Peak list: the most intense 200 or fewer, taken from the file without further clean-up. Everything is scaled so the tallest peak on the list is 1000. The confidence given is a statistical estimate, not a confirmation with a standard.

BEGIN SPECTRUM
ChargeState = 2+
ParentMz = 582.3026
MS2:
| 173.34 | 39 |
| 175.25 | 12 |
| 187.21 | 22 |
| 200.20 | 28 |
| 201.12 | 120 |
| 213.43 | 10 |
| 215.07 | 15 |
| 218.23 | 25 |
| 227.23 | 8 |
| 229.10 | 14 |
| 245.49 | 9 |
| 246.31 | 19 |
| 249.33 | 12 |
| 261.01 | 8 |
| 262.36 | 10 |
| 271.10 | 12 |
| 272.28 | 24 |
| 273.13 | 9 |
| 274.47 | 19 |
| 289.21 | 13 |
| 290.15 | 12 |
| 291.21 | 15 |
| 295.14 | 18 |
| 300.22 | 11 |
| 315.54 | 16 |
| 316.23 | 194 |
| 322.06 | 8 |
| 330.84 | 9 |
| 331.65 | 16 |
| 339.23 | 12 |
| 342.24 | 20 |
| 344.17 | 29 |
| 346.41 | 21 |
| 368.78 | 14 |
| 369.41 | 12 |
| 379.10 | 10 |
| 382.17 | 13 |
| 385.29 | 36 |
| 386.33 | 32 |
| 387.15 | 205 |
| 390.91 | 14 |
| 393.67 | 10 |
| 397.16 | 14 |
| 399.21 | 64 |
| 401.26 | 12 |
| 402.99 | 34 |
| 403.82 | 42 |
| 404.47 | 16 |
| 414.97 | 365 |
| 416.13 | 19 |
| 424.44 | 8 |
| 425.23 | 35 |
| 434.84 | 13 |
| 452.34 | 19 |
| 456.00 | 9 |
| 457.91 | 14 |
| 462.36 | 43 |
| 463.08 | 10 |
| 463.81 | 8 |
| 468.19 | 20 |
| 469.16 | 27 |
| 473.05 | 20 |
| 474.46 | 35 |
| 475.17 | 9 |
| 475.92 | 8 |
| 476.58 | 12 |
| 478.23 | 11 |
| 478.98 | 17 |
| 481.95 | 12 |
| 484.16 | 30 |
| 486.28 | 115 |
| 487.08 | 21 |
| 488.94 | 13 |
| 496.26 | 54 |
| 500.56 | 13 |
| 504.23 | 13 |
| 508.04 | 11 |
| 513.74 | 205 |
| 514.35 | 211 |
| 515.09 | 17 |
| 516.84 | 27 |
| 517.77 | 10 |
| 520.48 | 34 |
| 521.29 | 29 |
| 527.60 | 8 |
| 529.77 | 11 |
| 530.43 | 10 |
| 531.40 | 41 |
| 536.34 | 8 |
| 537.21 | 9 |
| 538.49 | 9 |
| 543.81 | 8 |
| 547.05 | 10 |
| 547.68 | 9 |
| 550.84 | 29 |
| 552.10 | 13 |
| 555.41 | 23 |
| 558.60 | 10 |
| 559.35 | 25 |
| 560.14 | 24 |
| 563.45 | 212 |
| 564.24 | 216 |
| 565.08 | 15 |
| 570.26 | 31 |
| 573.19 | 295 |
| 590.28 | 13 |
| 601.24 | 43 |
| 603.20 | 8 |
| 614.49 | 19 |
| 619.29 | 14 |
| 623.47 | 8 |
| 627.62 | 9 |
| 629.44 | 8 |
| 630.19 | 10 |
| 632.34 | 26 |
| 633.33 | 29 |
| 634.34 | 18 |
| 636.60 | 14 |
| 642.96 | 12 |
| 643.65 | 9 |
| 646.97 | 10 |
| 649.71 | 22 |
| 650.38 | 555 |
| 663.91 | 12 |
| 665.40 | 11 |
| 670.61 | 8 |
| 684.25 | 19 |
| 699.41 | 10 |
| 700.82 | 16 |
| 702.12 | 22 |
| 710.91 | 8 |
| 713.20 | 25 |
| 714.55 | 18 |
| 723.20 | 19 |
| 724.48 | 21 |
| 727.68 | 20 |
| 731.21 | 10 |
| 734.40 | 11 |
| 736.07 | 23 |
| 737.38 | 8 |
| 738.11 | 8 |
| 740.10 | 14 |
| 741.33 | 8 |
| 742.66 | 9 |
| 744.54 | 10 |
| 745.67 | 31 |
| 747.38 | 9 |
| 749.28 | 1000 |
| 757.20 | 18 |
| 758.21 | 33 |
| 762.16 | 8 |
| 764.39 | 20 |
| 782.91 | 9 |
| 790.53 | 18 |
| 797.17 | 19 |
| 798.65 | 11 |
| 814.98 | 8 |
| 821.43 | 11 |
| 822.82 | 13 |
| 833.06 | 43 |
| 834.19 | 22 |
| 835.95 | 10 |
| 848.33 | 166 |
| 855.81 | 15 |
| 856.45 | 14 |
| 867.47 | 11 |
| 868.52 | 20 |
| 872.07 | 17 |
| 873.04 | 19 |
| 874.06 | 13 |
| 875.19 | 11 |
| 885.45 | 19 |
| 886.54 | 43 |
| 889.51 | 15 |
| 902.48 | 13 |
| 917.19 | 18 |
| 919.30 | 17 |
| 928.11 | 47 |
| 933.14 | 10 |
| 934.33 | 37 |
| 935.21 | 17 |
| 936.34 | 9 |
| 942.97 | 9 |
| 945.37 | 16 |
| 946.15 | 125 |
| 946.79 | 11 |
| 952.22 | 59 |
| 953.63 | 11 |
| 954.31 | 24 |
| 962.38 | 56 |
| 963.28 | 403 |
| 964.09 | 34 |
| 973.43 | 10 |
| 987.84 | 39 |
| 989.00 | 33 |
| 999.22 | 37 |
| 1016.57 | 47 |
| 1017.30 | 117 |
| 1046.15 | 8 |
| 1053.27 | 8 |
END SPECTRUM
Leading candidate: AEDVVSTMLAK (confidence 99%)
PTMs: none; Monoisotopic mass: 1162.5904 Da; Error: +0.2 ppm; Neutral mass: 1162.591 Da
Peak identities:
b2+: 201.12
y2+: 218.23
b3+: 316.23
a4+: 387.15
b4+: 414.97
b4+ isotope: 416.13
y4+: 462.36
b5-H2O+: 496.26
b5+: 514.35
y5+: 563.45
p-H2O++: 573.19
b6+: 601.24
y6-H2O+: 632.34
y6-NH3+: 633.33
y6+: 650.38
b7+: 702.12
y7+: 749.28
y8+: 848.33
b9+: 946.15
y9+: 963.28
y9+ isotope: 964.09
b10+: 1017.30

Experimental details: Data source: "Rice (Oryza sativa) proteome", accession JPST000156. This sample is of Oryza sativa origin. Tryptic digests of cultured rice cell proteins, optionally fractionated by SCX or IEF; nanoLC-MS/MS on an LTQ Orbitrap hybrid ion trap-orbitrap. Experimental condition: material: undifferentiated cultured cells; extract: tryptic digest; fraction: SCX fraction 2. Proteins were proteolysed with trypsin. The instrument in this experiment was LTQ Orbitrap. Fragment masses are of low resolution, good to about 0.5 m/z.